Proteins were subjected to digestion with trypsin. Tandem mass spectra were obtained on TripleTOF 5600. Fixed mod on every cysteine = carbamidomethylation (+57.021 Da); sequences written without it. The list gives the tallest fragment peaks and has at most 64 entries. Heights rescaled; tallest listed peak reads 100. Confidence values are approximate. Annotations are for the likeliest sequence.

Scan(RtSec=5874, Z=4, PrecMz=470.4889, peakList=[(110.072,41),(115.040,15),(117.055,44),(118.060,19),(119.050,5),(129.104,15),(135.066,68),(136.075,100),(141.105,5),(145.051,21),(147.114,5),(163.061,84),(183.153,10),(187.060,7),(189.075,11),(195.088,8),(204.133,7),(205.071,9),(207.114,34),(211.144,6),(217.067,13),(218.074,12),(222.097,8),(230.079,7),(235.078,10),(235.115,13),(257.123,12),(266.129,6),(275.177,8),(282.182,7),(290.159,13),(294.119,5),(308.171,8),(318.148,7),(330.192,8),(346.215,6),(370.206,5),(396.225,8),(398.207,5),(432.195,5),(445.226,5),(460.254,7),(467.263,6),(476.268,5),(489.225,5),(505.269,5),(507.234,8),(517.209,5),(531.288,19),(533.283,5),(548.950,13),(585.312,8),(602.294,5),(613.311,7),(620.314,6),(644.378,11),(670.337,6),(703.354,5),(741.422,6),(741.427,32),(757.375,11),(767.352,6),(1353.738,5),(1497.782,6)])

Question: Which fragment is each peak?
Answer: 110.072 = H immonium; 129.104 = y1-18; 136.075 = Y immonium; 147.114 = y1; 204.133 = y2; 207.114 = a2; 257.123 = internal ANA; 282.182 = internal PLA; 308.171 = internal HGI; 318.148 = b3-64; 346.215 = y4; 396.225 = internal PLAN; 460.254 = y5; 467.263 = internal PLANA; 531.288 = y6; 548.950 = y17^3+; 644.378 = y7; 741.427 = y8; 767.352 = b15^2+; 1353.738 = y14; 1497.782 = y16

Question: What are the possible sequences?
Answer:
1. AYM(ox)SGPAHGIHPLANAAGK: 99%